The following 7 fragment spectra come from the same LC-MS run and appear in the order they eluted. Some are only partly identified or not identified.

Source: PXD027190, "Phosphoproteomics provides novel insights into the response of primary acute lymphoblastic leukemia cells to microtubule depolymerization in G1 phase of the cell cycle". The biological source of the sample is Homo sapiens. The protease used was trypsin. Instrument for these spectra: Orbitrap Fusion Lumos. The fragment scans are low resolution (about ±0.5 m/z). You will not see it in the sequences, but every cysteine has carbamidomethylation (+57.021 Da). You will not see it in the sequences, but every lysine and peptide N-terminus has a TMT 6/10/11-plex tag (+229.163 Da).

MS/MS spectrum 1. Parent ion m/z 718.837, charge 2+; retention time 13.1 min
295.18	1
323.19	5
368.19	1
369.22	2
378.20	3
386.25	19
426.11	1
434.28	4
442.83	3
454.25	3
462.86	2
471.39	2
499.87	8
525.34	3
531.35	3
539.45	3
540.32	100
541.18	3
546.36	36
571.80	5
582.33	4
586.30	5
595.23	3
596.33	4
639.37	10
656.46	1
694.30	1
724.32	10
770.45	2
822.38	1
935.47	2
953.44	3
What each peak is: b2 +GR = 442.83; b3 +G = 499.87; b7²⁺ = 546.36
Peptide candidates:
#1 GRGY(ph)YQGGGGR	weak
Observed mass: 1435.659 Da

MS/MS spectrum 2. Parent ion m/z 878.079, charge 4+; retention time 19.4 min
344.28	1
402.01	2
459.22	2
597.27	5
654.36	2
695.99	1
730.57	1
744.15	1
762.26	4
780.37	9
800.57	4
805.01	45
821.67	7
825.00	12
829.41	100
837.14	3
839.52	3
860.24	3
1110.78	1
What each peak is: no assignments
Peptide candidates: no confident match
Observed mass: 3508.287 Da

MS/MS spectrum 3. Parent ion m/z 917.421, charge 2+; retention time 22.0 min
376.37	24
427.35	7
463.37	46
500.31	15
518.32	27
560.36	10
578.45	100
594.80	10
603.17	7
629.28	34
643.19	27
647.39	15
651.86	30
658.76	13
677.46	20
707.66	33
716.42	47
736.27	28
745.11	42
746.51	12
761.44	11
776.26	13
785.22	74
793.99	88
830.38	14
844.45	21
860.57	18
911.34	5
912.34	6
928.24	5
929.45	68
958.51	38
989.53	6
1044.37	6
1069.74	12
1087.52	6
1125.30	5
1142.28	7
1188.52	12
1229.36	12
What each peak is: no assignments
Peptide candidates: unassigned
Observed mass: 1832.827 Da

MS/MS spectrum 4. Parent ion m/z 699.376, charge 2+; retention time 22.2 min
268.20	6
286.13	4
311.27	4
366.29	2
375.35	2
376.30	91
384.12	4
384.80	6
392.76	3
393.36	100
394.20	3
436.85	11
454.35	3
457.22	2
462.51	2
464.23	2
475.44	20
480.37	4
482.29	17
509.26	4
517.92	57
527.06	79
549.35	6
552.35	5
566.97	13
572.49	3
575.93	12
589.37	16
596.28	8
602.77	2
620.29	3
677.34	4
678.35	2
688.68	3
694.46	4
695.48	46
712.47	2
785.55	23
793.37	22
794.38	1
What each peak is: no assignments
Peptide candidates: no peptide assigned
Observed mass: 1396.737 Da

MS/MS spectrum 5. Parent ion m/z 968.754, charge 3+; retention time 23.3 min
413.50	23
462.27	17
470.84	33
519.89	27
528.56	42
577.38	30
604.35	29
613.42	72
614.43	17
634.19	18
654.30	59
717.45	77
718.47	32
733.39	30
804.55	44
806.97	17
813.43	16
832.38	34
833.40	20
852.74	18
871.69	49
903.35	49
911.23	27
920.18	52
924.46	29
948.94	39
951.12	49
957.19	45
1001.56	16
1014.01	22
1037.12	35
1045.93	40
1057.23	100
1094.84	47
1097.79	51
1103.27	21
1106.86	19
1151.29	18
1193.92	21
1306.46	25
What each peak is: no assignments
Peptide candidates: unknown
Observed mass: 2903.240 Da

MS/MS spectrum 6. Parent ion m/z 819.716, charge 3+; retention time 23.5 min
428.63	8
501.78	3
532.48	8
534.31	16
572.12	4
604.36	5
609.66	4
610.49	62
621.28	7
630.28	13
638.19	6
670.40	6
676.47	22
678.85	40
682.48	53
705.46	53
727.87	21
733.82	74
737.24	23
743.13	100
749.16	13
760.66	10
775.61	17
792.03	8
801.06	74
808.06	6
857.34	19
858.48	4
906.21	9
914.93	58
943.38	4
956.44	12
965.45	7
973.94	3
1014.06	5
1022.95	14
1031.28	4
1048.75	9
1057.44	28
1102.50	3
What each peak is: no assignments
Peptide candidates: no reliable match
Observed mass: 2456.126 Da

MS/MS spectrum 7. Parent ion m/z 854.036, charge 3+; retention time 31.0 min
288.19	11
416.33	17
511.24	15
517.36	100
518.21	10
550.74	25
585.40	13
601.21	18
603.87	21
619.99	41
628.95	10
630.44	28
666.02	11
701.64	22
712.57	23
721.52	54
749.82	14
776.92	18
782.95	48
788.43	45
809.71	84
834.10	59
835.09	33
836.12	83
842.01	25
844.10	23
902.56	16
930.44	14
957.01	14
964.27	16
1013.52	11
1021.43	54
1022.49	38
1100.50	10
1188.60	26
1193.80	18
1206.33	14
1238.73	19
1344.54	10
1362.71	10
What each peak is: y7²⁺ = 603.87; y13²⁺ = 1013.52; b6 = 1021.43; b6²⁺ = 511.24; b8²⁺ +FA = 619.99; b11²⁺ +DVV = 776.92; y7-H2O = 1188.60; y10-H3PO4²⁺ = 721.52; b3-H2O = 517.36; b3-H2O iso1 = 518.21; b6 iso1 = 1022.49
Peptide candidates:
#1 TM(ox)GY(ph)QDFADVVCYT(ph)QK	very weak
#2 T(ph)M(ox)GYQDFADVVCYT(ph)QK	very weak
Observed mass: 2559.086 Da